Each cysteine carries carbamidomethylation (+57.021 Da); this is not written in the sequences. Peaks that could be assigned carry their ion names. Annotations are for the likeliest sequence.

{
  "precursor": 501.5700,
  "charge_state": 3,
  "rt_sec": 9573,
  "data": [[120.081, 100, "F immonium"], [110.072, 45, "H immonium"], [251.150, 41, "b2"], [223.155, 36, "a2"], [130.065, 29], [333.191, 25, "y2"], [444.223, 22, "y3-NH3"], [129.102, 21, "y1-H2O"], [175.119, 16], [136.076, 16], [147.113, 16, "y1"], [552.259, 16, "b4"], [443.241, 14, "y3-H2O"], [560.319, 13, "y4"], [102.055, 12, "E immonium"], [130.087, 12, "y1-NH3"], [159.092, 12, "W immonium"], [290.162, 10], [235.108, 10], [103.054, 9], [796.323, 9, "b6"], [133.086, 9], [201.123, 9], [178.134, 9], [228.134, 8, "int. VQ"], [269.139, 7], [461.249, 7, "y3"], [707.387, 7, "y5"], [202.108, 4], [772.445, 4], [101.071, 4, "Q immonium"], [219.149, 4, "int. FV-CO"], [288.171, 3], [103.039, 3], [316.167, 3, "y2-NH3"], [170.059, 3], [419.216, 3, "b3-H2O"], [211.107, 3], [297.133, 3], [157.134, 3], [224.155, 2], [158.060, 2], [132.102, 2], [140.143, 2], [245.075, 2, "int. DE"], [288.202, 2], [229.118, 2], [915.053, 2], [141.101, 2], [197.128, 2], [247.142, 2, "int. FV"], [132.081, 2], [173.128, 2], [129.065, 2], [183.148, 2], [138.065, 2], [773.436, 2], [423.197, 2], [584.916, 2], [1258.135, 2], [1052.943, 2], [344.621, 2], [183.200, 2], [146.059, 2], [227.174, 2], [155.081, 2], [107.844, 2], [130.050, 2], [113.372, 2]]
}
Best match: HLWDEDFVQWK
Assignment confidence: very likely, 90%
Formula: C72H95N17O19
Monoisotopic mass: 1501.6990 Da
Mass error: -7.2 ppm
Explained intensity: 68%
Precursor neutral mass: 1501.688 Da
Order not shown by the fragments: H1-L2, W3-D4, E5-D6

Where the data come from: Taxonomy: Homo sapiens. Experimental condition: material: primary fibroblasts; treatment: interleukin 1-beta; extract: cytoplasmic fraction; method: Q Exactive, data-dependent, label-free. Proteins were proteolysed with trypsin. Dissociation method: HCD.